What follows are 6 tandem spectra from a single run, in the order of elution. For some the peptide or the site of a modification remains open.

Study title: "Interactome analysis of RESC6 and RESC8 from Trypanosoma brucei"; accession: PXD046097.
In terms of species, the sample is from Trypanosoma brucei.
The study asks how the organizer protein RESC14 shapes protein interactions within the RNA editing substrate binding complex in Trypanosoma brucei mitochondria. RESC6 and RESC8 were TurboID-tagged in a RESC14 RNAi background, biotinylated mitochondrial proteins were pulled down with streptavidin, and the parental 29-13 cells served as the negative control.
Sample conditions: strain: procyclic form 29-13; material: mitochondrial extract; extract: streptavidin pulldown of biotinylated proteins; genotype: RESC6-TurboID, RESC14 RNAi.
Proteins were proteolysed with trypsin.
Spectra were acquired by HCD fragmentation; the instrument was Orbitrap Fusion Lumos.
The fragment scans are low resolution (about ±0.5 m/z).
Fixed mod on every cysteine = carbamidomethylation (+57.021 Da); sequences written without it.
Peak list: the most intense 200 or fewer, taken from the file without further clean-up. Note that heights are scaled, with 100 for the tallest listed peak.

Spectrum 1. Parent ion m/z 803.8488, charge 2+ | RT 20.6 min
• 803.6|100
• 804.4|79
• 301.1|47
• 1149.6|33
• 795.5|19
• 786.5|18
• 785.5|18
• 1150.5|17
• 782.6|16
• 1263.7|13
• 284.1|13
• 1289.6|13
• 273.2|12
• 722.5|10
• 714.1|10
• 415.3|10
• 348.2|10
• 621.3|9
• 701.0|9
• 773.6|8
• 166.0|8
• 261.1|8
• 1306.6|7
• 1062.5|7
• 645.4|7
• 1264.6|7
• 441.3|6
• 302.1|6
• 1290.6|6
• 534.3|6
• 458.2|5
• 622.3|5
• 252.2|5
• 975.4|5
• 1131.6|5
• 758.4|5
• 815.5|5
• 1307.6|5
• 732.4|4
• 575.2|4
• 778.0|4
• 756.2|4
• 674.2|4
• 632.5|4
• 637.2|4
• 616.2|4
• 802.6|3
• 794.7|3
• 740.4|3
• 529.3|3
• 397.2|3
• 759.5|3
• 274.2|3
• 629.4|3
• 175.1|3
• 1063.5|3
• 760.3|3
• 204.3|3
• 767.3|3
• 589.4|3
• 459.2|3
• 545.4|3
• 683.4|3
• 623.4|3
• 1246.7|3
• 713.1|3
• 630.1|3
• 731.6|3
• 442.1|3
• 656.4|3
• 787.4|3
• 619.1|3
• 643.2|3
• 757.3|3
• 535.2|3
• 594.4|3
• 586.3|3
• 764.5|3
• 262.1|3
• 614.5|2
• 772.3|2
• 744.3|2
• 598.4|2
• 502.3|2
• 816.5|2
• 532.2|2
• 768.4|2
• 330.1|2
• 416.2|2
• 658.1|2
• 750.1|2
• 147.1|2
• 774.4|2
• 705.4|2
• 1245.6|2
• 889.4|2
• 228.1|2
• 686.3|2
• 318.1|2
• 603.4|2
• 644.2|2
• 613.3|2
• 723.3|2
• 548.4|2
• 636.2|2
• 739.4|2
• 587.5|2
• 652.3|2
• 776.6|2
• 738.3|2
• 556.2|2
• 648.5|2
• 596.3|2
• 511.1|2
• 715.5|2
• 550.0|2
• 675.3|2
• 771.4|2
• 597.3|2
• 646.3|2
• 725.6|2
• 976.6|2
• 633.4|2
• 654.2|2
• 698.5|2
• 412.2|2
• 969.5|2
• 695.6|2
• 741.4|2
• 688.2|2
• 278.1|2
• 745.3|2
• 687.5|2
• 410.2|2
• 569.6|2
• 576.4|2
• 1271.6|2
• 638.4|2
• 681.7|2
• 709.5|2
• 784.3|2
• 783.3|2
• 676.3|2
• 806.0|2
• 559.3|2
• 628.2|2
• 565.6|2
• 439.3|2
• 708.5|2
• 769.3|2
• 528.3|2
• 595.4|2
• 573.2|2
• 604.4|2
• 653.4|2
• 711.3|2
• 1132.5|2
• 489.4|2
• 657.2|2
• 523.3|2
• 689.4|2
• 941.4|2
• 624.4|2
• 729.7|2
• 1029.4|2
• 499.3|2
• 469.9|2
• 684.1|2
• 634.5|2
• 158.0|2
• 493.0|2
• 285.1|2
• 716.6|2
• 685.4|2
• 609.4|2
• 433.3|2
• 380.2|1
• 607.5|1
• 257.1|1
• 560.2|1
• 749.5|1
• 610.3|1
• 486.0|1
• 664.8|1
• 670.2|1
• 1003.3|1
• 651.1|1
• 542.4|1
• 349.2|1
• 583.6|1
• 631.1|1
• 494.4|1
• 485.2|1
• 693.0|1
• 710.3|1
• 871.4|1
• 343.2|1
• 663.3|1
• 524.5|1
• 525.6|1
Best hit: YHRSSCGHSWSGGK as its M+1 isotope
ID confidence: 0.90
Alternative assignments: none
Assigned peaks: 301.1 [b(2)] | 1149.6 [y(11)] | 1150.5 [y(11)+i] | 284.1 [b(2)-17] | 273.2 [a(2)] | 348.2 [y(4)] | 621.3 [y(6)] | 261.1 [y(3)] | 1062.5 [y(10)] | 534.3 [y(5)] | 975.4 [y(9)] | 758.4 [y(7)] | 815.5 [y(8)] | 575.2 [y(11)^2] | 1063.5 [y(10)+i] | 535.2 [y(5)+i] | 816.5 [y(8)+i] | 147.1 [y(1)] | 774.4 [b(6)-17] | 613.3 [b(5)-18] | 976.6 [y(9)+i] | 439.3 [b(3)-18]

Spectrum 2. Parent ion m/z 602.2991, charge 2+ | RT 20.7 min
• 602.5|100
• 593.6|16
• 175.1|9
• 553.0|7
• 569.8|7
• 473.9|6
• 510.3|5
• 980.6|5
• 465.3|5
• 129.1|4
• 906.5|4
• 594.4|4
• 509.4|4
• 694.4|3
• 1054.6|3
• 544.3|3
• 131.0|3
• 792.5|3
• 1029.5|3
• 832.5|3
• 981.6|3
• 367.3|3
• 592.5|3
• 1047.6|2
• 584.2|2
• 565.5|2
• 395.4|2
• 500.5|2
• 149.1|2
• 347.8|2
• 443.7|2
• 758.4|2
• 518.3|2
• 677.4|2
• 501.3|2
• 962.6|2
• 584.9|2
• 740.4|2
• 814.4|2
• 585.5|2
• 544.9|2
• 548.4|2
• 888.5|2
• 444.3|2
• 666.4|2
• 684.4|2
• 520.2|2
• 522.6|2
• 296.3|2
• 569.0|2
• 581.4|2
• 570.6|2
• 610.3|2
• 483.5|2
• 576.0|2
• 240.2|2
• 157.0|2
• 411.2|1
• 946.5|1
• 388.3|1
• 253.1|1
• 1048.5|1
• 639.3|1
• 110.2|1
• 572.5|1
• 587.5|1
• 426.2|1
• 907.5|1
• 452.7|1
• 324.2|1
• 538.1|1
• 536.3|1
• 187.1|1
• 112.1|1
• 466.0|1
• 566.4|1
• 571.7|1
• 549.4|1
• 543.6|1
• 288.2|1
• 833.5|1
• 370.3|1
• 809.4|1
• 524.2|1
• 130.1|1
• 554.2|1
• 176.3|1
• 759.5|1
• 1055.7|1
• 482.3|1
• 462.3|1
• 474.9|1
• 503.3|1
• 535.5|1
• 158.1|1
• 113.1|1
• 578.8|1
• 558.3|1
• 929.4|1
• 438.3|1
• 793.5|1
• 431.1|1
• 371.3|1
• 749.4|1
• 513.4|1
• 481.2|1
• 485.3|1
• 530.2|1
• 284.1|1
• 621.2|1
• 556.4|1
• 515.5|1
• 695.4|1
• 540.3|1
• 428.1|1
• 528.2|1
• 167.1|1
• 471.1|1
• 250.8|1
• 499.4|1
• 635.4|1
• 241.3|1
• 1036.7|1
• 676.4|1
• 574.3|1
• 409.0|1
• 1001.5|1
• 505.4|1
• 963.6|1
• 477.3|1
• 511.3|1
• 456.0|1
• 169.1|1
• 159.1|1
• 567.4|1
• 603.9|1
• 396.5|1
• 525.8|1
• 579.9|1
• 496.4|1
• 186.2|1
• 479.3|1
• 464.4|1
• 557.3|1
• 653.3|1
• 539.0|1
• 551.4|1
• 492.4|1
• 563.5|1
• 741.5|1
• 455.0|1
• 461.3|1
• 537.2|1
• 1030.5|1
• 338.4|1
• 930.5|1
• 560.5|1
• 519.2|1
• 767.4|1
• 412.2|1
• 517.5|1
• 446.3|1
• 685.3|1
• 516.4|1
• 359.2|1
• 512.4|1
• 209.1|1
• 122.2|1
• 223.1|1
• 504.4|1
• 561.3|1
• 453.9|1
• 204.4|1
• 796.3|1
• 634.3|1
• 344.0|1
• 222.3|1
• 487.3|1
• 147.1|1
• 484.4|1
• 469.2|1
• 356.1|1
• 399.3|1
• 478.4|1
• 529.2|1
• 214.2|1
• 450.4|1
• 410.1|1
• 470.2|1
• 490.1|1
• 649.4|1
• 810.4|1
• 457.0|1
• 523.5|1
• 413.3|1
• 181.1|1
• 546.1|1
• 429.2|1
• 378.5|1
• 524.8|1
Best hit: VSAHDESFRR
ID confidence: 0.95
Alternative assignments: none
Mass error: +3.7 ppm
Assigned peaks: 593.6 [precursor-18^2] | 175.1 [y(1)] | 553.0 [y(9)^2] | 473.9 [y(7)^2] | 510.3 [b(5)] | 509.4 [y(8)^2] | 694.4 [y(5)] | 1029.5 [b(9)] | 367.3 [a(4)] | 565.5 [y(4)] | 395.4 [b(4)] | 240.2 [b(3)-18] | 946.5 [y(7)] | 639.3 [b(6)] | 110.2 [immonium H] | 187.1 [b(2)] | 809.4 [y(6)] | 695.4 [y(5)+i] | 511.3 [b(5)+i] | 1030.5 [b(9)+i] | 810.4 [y(6)+i]

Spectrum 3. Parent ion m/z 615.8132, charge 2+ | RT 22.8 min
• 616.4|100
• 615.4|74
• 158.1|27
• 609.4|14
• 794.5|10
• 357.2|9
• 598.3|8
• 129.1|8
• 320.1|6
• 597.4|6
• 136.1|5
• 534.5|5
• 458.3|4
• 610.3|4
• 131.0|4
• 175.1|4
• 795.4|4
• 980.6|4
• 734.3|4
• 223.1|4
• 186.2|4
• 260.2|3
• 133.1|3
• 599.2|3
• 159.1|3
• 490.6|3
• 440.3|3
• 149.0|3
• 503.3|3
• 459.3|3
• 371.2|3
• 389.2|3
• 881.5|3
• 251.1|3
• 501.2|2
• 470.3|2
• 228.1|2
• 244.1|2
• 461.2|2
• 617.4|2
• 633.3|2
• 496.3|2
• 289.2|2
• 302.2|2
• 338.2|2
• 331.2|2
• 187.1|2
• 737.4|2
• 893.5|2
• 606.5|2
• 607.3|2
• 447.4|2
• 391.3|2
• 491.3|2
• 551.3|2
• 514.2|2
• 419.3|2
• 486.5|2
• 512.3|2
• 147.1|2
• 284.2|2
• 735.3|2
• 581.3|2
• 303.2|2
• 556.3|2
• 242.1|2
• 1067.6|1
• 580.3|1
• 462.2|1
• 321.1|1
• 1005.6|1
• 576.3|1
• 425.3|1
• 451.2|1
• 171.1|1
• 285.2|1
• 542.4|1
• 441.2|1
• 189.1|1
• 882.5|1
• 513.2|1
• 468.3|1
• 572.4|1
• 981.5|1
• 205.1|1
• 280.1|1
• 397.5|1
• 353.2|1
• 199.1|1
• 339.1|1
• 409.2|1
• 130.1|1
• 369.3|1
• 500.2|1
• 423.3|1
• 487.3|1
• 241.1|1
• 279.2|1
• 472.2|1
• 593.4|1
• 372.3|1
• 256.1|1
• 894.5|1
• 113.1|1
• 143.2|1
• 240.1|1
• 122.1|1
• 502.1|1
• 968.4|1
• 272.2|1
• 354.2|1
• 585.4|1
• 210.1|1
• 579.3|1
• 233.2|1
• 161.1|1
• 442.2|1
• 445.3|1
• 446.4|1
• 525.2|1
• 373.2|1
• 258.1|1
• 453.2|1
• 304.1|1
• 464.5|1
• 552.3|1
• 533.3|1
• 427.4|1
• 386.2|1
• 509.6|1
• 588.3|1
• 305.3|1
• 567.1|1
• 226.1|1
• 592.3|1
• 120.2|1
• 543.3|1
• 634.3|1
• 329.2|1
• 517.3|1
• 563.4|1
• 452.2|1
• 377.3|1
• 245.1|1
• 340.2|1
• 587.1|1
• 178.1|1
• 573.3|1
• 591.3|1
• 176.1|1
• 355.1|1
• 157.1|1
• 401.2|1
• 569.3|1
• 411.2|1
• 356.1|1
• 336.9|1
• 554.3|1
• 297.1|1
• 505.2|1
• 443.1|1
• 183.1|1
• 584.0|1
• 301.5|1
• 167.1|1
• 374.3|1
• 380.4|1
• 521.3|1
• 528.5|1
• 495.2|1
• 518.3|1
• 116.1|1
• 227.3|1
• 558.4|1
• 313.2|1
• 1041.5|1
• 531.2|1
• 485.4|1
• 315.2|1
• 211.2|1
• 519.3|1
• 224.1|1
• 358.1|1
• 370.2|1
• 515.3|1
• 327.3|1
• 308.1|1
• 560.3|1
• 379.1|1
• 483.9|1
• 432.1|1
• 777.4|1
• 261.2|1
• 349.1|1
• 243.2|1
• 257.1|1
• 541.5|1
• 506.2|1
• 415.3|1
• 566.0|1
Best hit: YSSVGKPSSYR
ID confidence: 0.99
Alternative assignments: none
Mass error: +6.3 ppm
Assigned peaks: 158.1 [y(1)-17] | 609.4 [y(5)] | 794.5 [y(7)] | 534.5 [y(10)^2] | 610.3 [y(5)+i] | 175.1 [y(1)] | 795.4 [y(7)+i] | 980.6 [y(9)] | 223.1 [a(2)] | 251.1 [b(2)] | 737.4 [y(6)] | 419.3 [b(4)-18] | 512.3 [y(4)] | 425.3 [y(3)] | 981.5 [y(9)+i] | 233.2 [b(2)-18]

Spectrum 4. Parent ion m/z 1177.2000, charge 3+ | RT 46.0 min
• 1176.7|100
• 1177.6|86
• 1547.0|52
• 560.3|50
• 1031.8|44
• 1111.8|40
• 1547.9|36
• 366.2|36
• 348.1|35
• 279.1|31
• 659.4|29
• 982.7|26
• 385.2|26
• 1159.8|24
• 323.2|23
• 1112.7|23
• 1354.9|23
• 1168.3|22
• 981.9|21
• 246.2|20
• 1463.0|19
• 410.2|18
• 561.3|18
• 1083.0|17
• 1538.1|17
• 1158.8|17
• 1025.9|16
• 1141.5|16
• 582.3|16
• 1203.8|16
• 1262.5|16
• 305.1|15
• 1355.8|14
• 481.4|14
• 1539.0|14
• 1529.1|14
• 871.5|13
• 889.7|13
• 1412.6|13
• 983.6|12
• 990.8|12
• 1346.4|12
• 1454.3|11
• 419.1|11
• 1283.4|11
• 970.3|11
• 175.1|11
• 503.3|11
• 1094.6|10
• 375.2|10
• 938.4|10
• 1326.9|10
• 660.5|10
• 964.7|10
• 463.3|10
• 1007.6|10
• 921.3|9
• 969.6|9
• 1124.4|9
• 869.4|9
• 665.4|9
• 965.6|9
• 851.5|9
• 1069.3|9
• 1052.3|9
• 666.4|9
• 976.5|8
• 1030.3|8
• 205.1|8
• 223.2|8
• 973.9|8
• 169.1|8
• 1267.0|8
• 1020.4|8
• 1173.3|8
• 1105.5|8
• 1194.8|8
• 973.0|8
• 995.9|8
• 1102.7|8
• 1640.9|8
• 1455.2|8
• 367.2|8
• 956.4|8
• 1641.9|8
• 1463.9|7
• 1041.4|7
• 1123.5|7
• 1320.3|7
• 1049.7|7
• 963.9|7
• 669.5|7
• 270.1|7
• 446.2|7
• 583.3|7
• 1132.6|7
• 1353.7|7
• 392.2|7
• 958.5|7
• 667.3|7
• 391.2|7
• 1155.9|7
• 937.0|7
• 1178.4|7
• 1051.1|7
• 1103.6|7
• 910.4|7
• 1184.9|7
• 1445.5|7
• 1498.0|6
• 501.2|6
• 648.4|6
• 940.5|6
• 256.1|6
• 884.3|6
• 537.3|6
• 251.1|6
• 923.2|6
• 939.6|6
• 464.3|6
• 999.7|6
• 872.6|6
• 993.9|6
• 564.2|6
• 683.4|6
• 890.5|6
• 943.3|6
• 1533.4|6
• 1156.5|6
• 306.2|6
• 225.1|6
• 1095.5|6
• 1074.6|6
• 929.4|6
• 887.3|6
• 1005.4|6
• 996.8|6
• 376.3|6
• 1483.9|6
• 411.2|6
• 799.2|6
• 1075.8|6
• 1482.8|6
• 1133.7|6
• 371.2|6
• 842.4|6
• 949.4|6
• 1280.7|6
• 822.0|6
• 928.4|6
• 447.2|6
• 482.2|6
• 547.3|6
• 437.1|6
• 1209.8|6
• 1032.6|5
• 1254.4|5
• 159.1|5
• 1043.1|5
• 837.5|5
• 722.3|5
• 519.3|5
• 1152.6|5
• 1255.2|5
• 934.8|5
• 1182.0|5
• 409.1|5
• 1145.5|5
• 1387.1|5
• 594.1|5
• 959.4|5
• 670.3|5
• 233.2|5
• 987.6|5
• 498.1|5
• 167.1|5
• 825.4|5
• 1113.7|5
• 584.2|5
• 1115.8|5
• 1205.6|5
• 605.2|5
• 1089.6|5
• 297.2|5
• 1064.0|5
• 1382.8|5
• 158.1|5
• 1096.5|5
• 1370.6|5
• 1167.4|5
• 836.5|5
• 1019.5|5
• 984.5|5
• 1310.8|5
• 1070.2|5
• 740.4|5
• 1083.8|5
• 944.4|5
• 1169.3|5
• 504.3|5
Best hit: no confident match

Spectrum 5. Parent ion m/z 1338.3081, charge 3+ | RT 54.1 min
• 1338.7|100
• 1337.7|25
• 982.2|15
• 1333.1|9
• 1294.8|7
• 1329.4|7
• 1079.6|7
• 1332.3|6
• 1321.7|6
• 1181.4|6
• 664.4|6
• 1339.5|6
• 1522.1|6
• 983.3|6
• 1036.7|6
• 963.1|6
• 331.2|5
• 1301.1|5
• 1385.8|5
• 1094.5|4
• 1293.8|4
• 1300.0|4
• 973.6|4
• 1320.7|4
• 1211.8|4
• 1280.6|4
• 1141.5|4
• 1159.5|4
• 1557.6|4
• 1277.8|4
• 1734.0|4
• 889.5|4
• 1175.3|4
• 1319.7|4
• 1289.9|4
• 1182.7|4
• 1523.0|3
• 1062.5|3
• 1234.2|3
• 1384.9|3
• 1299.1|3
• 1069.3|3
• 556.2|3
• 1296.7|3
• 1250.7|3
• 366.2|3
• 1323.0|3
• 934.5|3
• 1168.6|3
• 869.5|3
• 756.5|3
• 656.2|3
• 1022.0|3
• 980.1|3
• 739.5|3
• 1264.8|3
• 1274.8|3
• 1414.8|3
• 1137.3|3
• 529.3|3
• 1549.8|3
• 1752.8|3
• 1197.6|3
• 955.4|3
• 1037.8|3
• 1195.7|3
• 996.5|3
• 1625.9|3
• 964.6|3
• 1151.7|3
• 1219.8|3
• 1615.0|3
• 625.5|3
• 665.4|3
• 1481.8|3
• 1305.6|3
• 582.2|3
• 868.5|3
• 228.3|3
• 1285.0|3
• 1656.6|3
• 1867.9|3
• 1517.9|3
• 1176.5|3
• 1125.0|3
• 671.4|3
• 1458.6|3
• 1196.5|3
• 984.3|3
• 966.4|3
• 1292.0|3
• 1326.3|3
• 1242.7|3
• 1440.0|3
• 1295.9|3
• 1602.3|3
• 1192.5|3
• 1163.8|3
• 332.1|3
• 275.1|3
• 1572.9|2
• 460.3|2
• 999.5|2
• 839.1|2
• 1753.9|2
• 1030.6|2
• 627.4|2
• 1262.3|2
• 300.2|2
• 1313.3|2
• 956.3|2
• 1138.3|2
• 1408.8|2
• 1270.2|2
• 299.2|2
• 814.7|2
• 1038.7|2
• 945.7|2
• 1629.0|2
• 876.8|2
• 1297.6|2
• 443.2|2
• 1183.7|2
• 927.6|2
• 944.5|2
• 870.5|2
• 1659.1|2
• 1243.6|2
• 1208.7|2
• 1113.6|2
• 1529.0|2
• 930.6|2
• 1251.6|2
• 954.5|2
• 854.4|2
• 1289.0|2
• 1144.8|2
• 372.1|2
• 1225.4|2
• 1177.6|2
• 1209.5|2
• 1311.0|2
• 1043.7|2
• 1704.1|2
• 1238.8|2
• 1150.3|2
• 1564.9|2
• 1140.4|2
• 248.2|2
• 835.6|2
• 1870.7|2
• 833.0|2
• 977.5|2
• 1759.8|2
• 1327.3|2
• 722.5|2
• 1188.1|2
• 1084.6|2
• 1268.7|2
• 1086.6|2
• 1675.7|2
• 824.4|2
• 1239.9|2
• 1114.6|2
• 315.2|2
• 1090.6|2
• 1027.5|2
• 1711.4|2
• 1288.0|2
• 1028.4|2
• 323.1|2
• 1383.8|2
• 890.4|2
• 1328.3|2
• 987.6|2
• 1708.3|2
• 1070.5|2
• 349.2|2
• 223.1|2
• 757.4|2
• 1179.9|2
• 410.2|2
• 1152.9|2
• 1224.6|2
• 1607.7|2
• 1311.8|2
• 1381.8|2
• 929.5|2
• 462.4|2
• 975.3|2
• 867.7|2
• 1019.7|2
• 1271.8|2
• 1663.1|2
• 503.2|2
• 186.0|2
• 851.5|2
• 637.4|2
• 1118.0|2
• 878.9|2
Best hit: none found

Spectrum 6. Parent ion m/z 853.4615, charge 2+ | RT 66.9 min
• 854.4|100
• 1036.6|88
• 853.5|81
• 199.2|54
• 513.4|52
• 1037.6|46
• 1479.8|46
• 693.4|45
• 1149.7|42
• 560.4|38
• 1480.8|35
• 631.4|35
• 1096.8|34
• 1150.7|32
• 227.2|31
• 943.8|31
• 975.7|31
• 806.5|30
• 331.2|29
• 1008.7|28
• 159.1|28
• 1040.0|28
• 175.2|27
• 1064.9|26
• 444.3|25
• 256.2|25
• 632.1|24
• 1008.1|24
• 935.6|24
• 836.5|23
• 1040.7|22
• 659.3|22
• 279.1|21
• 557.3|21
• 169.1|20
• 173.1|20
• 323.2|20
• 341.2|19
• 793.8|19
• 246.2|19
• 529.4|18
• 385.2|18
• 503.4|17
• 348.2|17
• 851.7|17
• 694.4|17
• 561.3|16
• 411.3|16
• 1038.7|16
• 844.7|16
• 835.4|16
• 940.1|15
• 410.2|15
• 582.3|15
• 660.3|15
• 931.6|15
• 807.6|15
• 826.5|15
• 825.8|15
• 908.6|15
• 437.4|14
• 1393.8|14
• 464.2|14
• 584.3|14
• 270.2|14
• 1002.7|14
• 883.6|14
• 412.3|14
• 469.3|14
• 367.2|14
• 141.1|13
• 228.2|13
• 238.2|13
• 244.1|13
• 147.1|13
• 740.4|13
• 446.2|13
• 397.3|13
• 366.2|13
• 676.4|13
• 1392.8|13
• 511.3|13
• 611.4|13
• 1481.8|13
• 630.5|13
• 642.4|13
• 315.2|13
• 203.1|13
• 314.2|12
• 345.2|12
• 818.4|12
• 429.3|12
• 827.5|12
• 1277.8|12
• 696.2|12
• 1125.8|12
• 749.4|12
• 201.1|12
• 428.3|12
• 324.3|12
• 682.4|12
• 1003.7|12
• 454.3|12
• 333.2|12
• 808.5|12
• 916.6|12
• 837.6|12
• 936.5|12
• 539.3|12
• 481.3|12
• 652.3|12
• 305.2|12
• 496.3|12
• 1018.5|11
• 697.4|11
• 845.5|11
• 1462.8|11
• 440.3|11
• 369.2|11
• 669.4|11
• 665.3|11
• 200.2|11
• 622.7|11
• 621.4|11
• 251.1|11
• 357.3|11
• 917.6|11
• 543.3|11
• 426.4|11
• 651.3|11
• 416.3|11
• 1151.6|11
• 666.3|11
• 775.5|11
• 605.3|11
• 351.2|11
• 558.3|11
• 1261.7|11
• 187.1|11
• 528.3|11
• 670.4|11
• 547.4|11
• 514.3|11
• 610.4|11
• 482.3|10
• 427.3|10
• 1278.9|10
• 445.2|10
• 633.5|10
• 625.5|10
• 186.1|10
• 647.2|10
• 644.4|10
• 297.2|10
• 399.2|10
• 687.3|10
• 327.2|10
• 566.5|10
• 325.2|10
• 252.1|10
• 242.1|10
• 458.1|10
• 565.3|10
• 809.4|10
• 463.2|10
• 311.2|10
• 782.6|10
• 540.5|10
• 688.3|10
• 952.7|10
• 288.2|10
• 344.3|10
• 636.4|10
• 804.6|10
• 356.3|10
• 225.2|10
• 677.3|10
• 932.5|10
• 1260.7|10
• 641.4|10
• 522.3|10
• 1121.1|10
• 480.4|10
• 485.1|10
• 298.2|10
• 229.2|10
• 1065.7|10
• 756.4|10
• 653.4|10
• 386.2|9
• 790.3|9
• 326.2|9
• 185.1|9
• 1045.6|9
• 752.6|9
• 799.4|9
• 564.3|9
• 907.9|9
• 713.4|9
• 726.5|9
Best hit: IISDQITELGNSFLR
ID confidence: 0.99
Alternative assignments: none
Mass error: +2.2 ppm
Assigned peaks: 1036.6 [y(9)] | 199.2 [a(2)] | 1037.6 [y(9)+i] | 1479.8 [y(13)] | 693.4 [y(6)] | 1149.7 [y(10)] | 1480.8 [y(13)+i] | 1150.7 [y(10)+i] | 227.2 [b(2)] | 806.5 [y(7)] | 175.2 [y(1)] | 935.6 [y(8)] | 557.3 [b(5)] | 694.4 [y(6)+i] | 411.3 [b(4)-18] | 844.7 [precursor-18^2] | 807.6 [y(7)+i] | 676.4 [y(6)-17] | 1392.8 [y(12)] | 314.2 [b(3)] | 429.3 [b(4)] | 1277.8 [y(11)] | 936.5 [y(8)+i] | 539.3 [b(5)-18] | 670.4 [b(6)] | 1278.9 [y(11)+i] | 288.2 [y(2)] | 636.4 [y(5)] | 522.3 [y(4)]